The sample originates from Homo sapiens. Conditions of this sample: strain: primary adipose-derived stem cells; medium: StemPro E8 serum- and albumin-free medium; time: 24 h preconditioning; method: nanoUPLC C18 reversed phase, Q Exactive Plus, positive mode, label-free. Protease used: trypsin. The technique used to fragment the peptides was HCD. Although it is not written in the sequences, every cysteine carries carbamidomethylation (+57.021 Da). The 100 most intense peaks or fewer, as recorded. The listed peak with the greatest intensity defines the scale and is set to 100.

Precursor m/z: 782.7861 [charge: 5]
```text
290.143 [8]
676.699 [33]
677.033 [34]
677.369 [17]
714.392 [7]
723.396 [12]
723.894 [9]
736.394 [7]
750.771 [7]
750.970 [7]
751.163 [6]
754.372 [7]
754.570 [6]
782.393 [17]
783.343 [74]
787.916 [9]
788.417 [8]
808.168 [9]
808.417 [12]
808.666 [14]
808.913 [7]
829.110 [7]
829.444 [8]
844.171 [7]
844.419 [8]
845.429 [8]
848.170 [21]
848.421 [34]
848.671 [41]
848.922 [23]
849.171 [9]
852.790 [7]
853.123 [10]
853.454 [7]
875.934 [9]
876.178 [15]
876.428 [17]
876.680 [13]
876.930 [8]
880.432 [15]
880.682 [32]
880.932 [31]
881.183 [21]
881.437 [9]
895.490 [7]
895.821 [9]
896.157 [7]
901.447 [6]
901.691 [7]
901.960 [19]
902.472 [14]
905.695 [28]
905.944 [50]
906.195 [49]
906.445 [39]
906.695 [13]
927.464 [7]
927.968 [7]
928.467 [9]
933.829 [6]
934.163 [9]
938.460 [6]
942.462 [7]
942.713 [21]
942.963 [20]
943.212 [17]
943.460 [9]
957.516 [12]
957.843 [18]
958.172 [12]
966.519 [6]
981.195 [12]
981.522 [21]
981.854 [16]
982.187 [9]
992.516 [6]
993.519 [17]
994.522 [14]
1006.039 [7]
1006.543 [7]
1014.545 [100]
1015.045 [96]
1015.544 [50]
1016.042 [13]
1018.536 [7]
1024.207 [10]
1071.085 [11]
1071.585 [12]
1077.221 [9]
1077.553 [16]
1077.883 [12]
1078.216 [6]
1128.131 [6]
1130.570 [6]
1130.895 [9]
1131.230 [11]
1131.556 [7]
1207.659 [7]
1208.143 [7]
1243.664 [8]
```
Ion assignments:
723.40 → y(13)²⁺
787.92 → y(14)²⁺
845.43 → y(15)²⁺
901.96 → y(16)²⁺
1014.55 → y(18)²⁺
676.70 → y(18)³⁺
1071.09 → y(19)²⁺
714.39 → y(19)³⁺
1207.66 → y(21)²⁺
829.11 → y(22)³⁺
852.79 → y(23)³⁺
895.49 → y(24)³⁺
933.83 → y(25)³⁺
957.52 → y(26)³⁺
981.20 → y(27)³⁺
1077.22 → y(29)³⁺
1130.57 → y(30)³⁺
1006.04 → y(18)-NH3²⁺
677.03 → y(18)³⁺ isotope
677.37 → y(18)³⁺ 2nd isotope
723.89 → y(13)²⁺ isotope
788.42 → y(14)²⁺ isotope
829.44 → y(22)³⁺ isotope
853.12 → y(23)³⁺ isotope
853.45 → y(23)³⁺ 2nd isotope
895.82 → y(24)³⁺ isotope
896.16 → y(24)³⁺ 2nd isotope
934.16 → y(25)³⁺ isotope
957.84 → y(26)³⁺ isotope
958.17 → y(26)³⁺ 2nd isotope
981.52 → y(27)³⁺ isotope
981.85 → y(27)³⁺ 2nd isotope
982.19 → y(27)³⁺ 3rd isotope
1006.54 → y(18)-NH3²⁺ isotope
1015.05 → y(18)²⁺ isotope
1015.54 → y(18)²⁺ 2nd isotope
1016.04 → y(18)²⁺ 3rd isotope
1071.59 → y(19)²⁺ isotope
1077.55 → y(29)³⁺ isotope
1077.88 → y(29)³⁺ 2nd isotope
1078.22 → y(29)³⁺ 3rd isotope
1130.90 → y(30)³⁺ isotope
1131.23 → y(30)³⁺ 2nd isotope
1131.56 → y(30)³⁺ 3rd isotope
Interpretation: AAFTECCQAADKAACLLPKLDELRDEGKASSAKQR isolated at M+1 (very likely, 85%); none of these (long shot, 15%)
Calculated monoisotopic mass: 3907.8979 Da
Backbone bonds with an ion: 15 of 34
Source protein: Albumin (ALB, P02768)
Species: Homo sapiens
Observed mass: 3908.894 Da (M+1 peak)
Order taken from the database: A1-E5, C7-Q8, C15-L16, P18-K19, L23-R35